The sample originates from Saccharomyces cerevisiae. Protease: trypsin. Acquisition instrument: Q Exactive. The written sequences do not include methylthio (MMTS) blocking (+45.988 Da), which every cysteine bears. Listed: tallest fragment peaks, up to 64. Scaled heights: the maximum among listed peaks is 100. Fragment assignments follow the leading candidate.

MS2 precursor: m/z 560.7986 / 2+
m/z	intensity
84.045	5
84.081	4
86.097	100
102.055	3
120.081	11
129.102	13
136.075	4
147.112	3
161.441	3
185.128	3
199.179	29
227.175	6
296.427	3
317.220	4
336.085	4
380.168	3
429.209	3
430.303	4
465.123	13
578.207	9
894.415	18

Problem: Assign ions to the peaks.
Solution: immonium E-H2O = 84.05 | immonium K-NH3 = 84.08 | immonium L/I = 86.10 | immonium E = 102.06 | y1-H2O+ = 129.10 | y1+ = 147.11 | a2+ = 199.18 | b2+ = 227.18 | y3+ = 317.22 | int. CW = 336.09 | int. WEL = 429.21 | y4+ = 430.30 | int. CWE = 465.12 | int. LCWE = 578.21 | y7+ = 894.42

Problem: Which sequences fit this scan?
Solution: ILCWELVAK
Probability correct: 98%
Alternative assignments: none

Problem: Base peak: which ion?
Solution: The peak at m/z 86.097 is the ion immonium L/I, which here means the immonium ion of leucine or isoleucine.

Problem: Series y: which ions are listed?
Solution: y1, y3, y4 and y7.

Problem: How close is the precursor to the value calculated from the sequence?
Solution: Expected m/z 560.7983; deviation +0.5 ppm.